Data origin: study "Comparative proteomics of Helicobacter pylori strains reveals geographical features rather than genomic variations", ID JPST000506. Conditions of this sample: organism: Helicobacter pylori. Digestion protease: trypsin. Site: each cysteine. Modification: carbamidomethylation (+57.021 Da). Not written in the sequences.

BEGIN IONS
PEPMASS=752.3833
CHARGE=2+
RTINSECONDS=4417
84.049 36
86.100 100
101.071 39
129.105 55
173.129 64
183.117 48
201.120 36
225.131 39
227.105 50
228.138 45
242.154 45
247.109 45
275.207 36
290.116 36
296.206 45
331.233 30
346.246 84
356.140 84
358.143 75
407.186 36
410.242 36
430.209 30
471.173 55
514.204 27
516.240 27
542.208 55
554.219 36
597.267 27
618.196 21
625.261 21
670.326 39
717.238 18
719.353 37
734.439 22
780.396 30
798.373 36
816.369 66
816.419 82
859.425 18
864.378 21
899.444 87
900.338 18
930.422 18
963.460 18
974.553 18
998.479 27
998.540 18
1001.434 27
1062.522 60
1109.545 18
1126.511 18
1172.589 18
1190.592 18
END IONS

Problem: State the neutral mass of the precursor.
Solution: Result 1502.752 Da; calc: (m/z − 1.00728) × 2.

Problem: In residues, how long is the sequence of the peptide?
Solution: A total of 13 residues.

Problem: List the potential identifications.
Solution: LSIQVM[Oxidation]PEEDAKK, confident

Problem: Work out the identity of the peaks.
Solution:
m/z 275.207: y2
m/z 346.246: y3
m/z 719.353: y6
m/z 816.419: y7
m/z 963.460: y8
m/z 1062.522: y9
m/z 1190.592: y10
m/z 201.120: b2
m/z 1172.589: y10-H2O
m/z 183.117: b2-H2O
m/z 670.326: b12-H2O²⁺
m/z 173.129: a2
m/z 471.173: internal PEED
m/z 101.071: Q immonium